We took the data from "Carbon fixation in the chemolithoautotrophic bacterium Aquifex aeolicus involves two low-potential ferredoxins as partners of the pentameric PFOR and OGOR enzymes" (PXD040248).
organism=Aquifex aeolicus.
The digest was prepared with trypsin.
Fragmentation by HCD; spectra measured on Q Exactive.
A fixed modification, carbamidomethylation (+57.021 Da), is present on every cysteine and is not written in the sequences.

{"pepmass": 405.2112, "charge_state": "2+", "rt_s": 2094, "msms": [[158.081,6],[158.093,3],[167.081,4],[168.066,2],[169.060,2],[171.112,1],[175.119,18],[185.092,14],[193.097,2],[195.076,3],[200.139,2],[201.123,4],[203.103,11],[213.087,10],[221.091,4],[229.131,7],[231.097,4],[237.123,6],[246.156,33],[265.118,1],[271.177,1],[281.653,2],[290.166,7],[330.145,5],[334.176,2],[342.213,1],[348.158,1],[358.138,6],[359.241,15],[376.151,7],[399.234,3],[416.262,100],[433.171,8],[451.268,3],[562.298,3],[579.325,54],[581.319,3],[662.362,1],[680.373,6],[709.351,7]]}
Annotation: y1 +R at 175.119 | y2 +A at 246.156 | y3 +L at 359.241 | y4 +G at 416.262 | y5 +Y at 579.325 | y5^2 at 290.166 | y6 +T at 680.373 | b2 +ET at 231.097 | y1-17 at 158.093 | y2-17 at 229.131 | y3-17 at 342.213 | y4-17 at 399.234 | y5-17 at 562.298 | y5-17^2 at 281.653 | y6-18 at 662.362 | b2-18 at 213.087 | b3-18 at 376.151 | b4-18 at 433.171 | a2 at 203.103 | GL internal at 171.112 | YG-28 internal at 193.097 | YG internal at 221.091 | TY-28 internal at 237.123 | TY internal at 265.118 | YGL internal at 334.176
ID: ETYGLAR
Confidence: 99%
Mods: none
Chemical formula: C35H56N10O12
Intensity explained: 83%
Cleavages seen: 6 of 6
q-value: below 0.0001
Source protein: 3-hydroxyisobutyrate dehydrogenase (hibD, O66454)
Protein positions: 263-269
Organism: Aquifex aeolicus
Precursor neutral mass: 808.408 Da
Order not fixed by the main ion series: none